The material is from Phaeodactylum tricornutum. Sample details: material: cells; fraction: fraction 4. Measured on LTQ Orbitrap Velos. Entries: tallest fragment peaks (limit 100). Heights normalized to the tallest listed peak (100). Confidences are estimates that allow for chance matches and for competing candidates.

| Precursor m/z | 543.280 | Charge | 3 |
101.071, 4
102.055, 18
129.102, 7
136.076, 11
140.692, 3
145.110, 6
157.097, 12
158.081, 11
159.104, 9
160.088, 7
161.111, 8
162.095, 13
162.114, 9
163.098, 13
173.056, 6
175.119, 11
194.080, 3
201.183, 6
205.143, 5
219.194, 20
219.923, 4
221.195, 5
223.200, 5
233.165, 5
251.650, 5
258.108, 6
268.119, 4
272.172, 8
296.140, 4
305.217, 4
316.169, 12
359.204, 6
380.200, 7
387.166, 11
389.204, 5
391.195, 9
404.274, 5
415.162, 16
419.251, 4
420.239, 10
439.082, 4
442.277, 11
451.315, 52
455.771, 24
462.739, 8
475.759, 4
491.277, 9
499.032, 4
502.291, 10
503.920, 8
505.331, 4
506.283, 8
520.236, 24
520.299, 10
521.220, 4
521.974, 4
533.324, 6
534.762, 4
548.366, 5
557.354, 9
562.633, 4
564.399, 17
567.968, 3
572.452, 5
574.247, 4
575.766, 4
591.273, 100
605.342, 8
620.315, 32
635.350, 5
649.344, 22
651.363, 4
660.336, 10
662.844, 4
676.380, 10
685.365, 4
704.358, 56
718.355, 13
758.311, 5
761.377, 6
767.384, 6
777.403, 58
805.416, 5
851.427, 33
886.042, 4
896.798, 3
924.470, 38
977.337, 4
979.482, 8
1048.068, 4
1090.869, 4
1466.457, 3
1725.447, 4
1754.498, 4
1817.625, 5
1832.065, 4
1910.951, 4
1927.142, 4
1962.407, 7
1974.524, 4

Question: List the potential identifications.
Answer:
1. (+304.21)-GGTEQFIAESER 0.99

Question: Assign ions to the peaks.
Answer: 101.07 imm. Q, 102.06 imm. E, 175.12 y1, 296.14 y5++, 305.22 whole tag, 391.20 y3, 419.25 b2, 502.29 b3-H2O, 520.24 y4, 520.30 b3, 574.25 y5-NH3, 591.27 y5, 649.34 b4, 704.36 y6, 777.40 b5, 851.43 y7, 924.47 b6, 979.48 y8

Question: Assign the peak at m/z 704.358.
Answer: The ion y6 gives the peak at m/z 704.358; it corresponds to the last 6 residues (IAESER), charge 1+.

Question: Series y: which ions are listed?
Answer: y1, y3, y4, y5, y6, y7 and y8.

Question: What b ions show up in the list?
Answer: b2, b3, b4, b5 and b6.